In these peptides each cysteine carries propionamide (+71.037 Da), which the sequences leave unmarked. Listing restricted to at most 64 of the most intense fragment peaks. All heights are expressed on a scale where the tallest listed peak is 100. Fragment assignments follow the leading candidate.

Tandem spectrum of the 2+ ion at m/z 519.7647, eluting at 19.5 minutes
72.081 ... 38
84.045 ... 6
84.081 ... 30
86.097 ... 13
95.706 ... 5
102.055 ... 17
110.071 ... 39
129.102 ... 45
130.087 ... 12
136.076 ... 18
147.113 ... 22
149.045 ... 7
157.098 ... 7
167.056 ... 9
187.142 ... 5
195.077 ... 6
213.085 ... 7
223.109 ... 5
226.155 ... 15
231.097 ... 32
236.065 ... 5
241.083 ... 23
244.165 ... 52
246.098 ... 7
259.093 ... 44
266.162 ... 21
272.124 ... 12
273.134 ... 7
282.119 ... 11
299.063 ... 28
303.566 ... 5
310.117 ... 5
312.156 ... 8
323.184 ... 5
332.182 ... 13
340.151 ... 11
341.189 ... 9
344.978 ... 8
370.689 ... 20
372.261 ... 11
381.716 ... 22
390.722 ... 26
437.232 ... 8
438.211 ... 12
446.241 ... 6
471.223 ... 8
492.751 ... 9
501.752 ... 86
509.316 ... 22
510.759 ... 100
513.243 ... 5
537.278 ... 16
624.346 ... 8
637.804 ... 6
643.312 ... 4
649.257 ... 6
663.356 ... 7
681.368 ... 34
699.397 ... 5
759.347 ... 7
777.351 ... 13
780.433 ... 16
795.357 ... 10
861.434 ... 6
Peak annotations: y(1) +K (147.113); y(2) +P (244.165); y(3) +K (372.261); y(4) +H (509.316); y(5) +D (624.346); y(6) +G (681.368); y(6)^2 (341.189); y(7) +V (780.433); y(7)^2 (390.722); b(2) +EE (259.093); b(7) (795.357); y(1)-H2O (129.102); y(1)-NH3 (130.087); y(2)-H2O (226.155); y(6)-H2O (663.356); y(6)-H2O^2 (332.182); y(7)-H2O^2 (381.716); y(8)-H2O^2 (446.241); b(2)-H2O (241.083); b(3)-H2O (340.151); b(6)-H2O (649.257); b(7)-H2O (777.351); a(1) (102.055); a(2) (231.097); precursor-H2O^2 (510.759); internal VG (157.098); internal HK (266.162); internal VGD (272.124); internal GDH (310.117); internal GDHK (438.211); V immonium (72.081); E-H2O immonium (84.045); K-NH3 immonium (84.081); H immonium (110.071)
Top hit: EEVGDHKPK 0.99
Bonds covered: 7 of 8; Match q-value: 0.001; Protein: Na(+)/H(+) exchange regulatory cofactor NHE-RF3 (PDZK1, Q3T0X8); Species: Bos taurus

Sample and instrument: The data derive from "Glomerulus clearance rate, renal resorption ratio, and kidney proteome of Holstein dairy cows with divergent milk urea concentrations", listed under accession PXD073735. Biological source: Bos taurus. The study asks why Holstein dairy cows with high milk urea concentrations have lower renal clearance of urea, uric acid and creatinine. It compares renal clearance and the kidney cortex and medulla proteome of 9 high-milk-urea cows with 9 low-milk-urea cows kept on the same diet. Conditions of this sample: strain: German Holstein; material: kidney cortex and medulla; medium: total mixed ration, 15% crude protein. Proteins were digested with trypsin. Spectrometer: Q Exactive HF.